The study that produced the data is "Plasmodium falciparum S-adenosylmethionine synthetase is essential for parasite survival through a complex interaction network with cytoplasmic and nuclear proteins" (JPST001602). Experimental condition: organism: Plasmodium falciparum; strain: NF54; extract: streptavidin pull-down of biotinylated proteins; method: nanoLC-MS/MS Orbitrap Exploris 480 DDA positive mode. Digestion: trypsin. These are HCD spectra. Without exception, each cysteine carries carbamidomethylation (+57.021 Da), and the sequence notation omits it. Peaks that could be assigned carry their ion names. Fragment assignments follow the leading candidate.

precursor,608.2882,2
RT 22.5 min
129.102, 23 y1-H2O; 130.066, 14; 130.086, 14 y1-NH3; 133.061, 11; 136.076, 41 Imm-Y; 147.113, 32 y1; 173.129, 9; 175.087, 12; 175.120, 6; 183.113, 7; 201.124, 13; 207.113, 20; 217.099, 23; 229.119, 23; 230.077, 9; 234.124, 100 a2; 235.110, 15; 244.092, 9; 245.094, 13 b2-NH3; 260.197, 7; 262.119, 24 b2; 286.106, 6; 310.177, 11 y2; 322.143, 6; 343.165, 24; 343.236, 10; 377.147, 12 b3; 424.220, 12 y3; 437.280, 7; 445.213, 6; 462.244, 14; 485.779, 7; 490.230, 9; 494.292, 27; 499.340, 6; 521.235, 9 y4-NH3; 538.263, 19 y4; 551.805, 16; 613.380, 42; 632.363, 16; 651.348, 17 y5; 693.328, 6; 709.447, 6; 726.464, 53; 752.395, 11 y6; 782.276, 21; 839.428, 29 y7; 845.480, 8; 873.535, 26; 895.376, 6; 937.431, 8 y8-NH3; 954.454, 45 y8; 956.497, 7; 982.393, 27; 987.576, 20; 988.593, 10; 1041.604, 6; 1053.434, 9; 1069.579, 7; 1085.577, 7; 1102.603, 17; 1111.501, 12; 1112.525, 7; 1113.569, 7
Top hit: NFDSTLNNYK [almost certain]
Chemical formula: C53H78N14O19
Share of listed intensity explained: 40%
Backbone bonds with an ion: 8 of 9
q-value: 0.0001
Stretches of unproven order: N1-F2
Likely co-fragmented peptide: LDNFINRPVK (2+, m/z 608.35): b2 229.119, b3 343.165, y3 343.236, b4 490.230, y5 613.380, y6 726.464, y7 873.535, y8 987.576, b9 1069.579, y9 1102.603